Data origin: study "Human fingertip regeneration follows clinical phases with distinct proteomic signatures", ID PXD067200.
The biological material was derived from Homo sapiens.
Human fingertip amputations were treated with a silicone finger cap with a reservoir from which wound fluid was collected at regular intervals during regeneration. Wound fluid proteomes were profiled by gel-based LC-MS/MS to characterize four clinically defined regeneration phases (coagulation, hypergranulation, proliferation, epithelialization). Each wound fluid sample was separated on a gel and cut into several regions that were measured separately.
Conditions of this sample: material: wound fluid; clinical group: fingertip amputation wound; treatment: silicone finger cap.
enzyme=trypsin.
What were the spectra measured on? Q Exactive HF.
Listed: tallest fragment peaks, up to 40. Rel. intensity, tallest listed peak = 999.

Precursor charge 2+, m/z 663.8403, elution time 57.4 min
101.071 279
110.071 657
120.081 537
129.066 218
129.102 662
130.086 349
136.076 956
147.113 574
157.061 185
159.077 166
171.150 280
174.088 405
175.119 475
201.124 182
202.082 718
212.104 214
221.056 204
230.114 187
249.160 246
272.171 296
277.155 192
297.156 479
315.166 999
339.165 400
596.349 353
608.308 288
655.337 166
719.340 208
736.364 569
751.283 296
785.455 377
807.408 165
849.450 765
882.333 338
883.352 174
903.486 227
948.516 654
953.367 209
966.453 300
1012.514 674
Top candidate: NSLYLQM[+15.9949]NSLK (secure, 99%)
Formula: C57H95N15O19S | Calculated mass: 1325.6649 Da | Error: +0.8 ppm | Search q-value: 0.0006
Peaks accounted for: 101.071 immonium Q, 129.102 y1-H2O, 130.086 y1-NH3, 136.076 immonium Y, 147.113 y1, 174.088 a2, 201.124 int(SL), 202.082 b2, 249.160 int(LY-CO), 277.155 int(LY), 297.156 b3-H2O, 315.166 b3, 608.308 y5, 719.340 y6-NH3, 736.364 y6, 785.455 y7-CH4SO, 849.450 y7, 948.516 y8-CH4SO, 1012.514 y8